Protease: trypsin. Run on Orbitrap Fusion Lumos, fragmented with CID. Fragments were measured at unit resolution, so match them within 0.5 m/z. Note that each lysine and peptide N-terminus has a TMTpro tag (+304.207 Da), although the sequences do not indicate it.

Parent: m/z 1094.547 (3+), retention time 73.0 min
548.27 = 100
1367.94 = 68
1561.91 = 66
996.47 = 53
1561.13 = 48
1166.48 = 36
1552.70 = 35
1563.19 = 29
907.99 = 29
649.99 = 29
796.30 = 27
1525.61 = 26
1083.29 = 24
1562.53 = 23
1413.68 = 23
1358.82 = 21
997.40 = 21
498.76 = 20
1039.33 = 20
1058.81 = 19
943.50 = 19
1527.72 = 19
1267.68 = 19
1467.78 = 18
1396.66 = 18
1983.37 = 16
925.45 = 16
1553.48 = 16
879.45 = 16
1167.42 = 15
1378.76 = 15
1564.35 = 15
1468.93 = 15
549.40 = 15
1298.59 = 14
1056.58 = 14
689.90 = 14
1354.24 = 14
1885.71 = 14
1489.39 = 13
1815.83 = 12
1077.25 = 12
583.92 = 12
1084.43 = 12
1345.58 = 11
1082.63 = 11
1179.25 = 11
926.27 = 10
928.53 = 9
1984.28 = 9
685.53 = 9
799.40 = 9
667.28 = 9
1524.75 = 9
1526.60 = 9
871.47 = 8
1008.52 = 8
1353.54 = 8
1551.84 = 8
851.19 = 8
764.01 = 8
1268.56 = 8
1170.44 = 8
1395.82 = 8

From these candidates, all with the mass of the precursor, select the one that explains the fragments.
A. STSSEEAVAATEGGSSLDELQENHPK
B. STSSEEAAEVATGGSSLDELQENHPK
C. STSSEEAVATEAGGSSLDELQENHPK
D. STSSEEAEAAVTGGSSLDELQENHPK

C = STSSEEAVATEAGGSSLDELQENHPK. The b and y ions that match come to 24 for A, 22 for B, 28 for C and 24 for D.

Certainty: very high
Peak labels: {"y2 +PK": 548.27, "y3 +H": 685.53, "y4 +N": 799.40, "y5 +E": 928.53, "y6 +Q": 1056.58, "y8 +EL": 1298.59, "y8²⁺": 649.99, "y9 +D": 1413.68, "y10²⁺ +L": 764.01, "y12²⁺ +SS": 851.19, "y13²⁺ +G": 879.45, "y14²⁺ +G": 907.99, "y15²⁺ +A": 943.50, "y17²⁺ +TE": 1058.81, "y20²⁺ +AVA": 1179.25, "b4": 667.28, "b5 +E": 796.30, "b6 +E": 925.45, "b7 +A": 996.47, "b9 +VA": 1166.48, "b9²⁺": 583.92, "b10 +T": 1267.68, "b11 +E": 1396.66, "b12 +A": 1467.78, "b13 +G": 1524.75, "b24²⁺": 1367.94, "b11-H2O": 1378.76, "b24-H2O²⁺": 1358.82, "y2 isotope": 549.40, "b6 isotope": 926.27, "b7 isotope": 997.40, "b9 isotope": 1167.42, "b10 isotope": 1268.56, "b12 isotope": 1468.93}